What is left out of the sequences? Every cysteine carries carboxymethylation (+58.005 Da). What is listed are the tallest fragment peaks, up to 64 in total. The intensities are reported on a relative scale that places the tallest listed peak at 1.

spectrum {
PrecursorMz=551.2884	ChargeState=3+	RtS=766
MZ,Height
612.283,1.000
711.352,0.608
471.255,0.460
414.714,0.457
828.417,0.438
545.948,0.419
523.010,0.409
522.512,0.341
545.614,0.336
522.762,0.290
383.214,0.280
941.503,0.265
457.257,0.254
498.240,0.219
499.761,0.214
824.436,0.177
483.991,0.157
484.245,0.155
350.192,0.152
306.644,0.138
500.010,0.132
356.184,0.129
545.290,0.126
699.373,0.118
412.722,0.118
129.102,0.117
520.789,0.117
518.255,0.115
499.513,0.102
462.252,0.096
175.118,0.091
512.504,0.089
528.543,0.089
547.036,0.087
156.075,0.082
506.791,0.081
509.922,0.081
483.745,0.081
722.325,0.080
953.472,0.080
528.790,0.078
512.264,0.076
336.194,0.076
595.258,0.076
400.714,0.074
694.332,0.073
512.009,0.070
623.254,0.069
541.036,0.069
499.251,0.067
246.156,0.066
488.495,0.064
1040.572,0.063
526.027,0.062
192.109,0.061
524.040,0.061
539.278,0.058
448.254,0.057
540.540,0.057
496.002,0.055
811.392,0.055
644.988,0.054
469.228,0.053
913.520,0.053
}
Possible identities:
  KRTSPEELVNDHAR (confidence 99%)
Mods: none
Molecular formula: C68H114N24O24
Calculated monoisotopic mass: 1650.8438 Da
Matched intensity: 58%
Order taken from the database: K1-E6
Annotation: {"612.283": "y5", "711.352": "y6", "471.255": "b8++", "414.714": "b7++", "828.417": "b7", "545.948": "parent-NH3+++ isotope", "545.614": "parent-NH3+++", "383.214": "y3", "941.503": "b8", "498.240": "y4", "824.436": "y7", "350.192": "b6++", "306.644": "y5++", "699.373": "b6", "412.722": "y7++", "520.789": "b9++", "462.252": "b8-H2O++", "175.118": "y1", "953.472": "y8", "595.258": "y5-NH3", "694.332": "y6-NH3", "246.156": "y2", "1040.572": "b9", "192.109": "y3++", "811.392": "b7-NH3", "469.228": "int PEEL"}

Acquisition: The sample is from Homo sapiens. The sample: material: sperm; extract: acid-extracted protamines, gel bands of protamine 1 and 2. Proteins were subjected to digestion with chymotrypsin. Which instrument? Orbitrap Fusion Lumos.